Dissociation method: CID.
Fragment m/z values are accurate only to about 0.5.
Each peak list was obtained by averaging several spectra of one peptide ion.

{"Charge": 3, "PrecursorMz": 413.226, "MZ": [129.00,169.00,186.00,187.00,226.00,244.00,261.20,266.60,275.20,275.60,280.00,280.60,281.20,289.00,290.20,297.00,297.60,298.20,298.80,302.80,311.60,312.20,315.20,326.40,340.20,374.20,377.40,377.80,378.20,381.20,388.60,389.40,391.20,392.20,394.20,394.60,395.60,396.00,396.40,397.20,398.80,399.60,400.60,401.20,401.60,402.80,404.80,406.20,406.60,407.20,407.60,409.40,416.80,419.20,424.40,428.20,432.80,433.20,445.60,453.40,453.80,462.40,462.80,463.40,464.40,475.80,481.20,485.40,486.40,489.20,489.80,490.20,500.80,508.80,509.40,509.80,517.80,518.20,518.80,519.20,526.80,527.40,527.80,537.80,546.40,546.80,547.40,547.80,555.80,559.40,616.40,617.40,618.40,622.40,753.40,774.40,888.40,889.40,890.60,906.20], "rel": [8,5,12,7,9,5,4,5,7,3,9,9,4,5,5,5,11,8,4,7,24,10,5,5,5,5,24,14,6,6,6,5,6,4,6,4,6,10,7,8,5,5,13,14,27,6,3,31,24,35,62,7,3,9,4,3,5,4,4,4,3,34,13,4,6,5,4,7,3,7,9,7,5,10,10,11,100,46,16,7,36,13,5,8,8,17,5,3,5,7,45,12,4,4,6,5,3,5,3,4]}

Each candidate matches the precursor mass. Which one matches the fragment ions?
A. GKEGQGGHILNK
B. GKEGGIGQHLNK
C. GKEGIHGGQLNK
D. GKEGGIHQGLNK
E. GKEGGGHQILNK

C
Totals of matched b and y ions: 12 for A, 11 for B, 19 for C, 14 for D and 14 for E.

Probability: 99%
Peaks accounted for: 261.20 [y2+], 374.20 [y3+], 559.40 [y5+], 616.40 [y6+], 753.40 [y7+], 377.40 [y7++], 462.40 [y9++], 526.80 [y10++], 186.00 [b2+], 315.20 [b3+], 622.40 [b6+], 311.60 [b6++], 546.40 [b11++], 517.80 [y10-H2O++], 407.60 [precursor-H2O+++], 617.40 [y6+ M+1]